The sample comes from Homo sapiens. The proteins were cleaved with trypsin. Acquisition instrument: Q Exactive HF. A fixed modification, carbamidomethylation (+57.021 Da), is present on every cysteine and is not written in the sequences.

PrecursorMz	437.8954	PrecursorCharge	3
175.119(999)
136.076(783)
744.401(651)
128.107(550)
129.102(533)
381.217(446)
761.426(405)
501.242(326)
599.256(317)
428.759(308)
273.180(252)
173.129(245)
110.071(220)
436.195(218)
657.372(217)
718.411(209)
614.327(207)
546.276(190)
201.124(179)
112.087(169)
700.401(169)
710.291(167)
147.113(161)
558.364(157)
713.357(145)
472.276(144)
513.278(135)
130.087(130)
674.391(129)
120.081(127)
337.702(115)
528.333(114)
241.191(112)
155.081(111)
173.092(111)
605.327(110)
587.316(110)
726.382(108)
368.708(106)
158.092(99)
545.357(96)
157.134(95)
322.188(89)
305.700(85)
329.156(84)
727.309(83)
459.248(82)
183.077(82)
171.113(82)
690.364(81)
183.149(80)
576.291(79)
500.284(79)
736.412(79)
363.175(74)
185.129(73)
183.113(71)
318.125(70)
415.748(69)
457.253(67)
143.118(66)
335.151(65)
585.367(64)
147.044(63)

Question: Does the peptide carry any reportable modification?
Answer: No, there is none to report.

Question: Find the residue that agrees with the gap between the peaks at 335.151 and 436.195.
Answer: A gap of 101.044 fits threonine (T), residue mass 101.048.

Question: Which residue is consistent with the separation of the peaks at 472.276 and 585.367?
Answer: The gap is 113.091, which matches leucine or isoleucine (L/I), residue mass 113.084.

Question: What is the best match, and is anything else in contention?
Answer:
1. KITEIQYTCR [99%]

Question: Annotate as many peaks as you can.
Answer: {"y_1": 175.119, "immonium Y": 136.076, "y_4": 599.256, "y_3": 436.195, "immonium R-NH3": 112.087, "y_5-NH3": 710.291, "b_4": 472.276, "y_1-NH3": 158.092, "y_5": 727.309, "y_2-NH3": 318.125, "y_2": 335.151, "b_5": 585.367}

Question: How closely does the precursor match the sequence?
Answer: That is an error of -0.7 ppm, since the calculated m/z is 437.8957.

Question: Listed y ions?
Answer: y1, y2, y3, y4 and y5.

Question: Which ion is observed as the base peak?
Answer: m/z 175.119 is y_1: the last residue (R), charge 1+.